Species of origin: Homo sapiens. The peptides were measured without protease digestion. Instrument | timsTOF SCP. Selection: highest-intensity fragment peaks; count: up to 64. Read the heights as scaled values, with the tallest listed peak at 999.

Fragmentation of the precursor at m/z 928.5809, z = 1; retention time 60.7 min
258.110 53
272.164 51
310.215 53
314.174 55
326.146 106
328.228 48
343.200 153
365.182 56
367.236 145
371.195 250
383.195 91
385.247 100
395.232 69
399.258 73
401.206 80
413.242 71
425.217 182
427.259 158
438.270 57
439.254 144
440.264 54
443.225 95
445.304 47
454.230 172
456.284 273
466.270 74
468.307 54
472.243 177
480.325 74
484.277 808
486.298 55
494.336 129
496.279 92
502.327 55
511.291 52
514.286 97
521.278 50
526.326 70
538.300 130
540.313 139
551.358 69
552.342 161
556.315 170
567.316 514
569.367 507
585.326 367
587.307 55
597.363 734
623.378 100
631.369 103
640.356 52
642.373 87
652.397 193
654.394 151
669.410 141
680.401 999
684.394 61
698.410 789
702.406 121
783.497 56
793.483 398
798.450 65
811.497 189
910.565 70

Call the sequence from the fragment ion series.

At charge 1+, a precursor m/z of 928.5809 gives a neutral mass of 927.574 Da.

In the y series, reading runs from the C-terminus and begins at water plus a proton (19.018):
y(n) 445.304: +426.286 = a gap, not read here
y(n) 502.327: +57.023 = G
y(n) 631.369: +129.042 = E
y(n) 702.406: +71.037 = A
End of the y ladder to MH+: 226.17 = a gap consistent with L/I + L/I

The b-ion series, read from the N-terminus, with a start of 1.007 (one proton):
b(n) 427.259: +426.252 = a gap, not read here
b(n) 484.277: +57.018 = G
b(n) 597.363: +113.086 = L/I
b(n) 698.410: +101.047 = T
b(n) 811.497: +113.087 = L/I
Delta mass, final b ion to full peptide (MH+ minus water): 99.07 = V

From these steps alone: [gap 226.17]AEGLTLV. L = Leu or Ile.

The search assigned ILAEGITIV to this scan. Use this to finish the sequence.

226.17 = IL (calculated 226.168)
The peptide's calculated mass is 927.564 Da.

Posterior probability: 99%
Annotated peaks: internal-AEG = 258.110, internal-GIT = 272.164, internal-ITI-H2O = 310.215, internal-LAE = 314.174, internal-ITI = 328.228, internal-LAEG = 371.195, internal-GITI = 385.247, a4+ = 399.258, internal-EGIT = 401.206, b4+ = 427.259, y4+ = 445.304, a5+ = 456.284, b5-H2O+ = 466.270, b5+ = 484.277, y5+ = 502.327, a6+ = 569.367, b6+ = 597.363, y6+ = 631.369, b7-H2O+ = 680.401, y7-H2O+ = 684.394, b7+ = 698.410, y7+ = 702.406, a8+ = 783.497, b8-H2O+ = 793.483, b8+ = 811.497, p-H2O+ = 910.565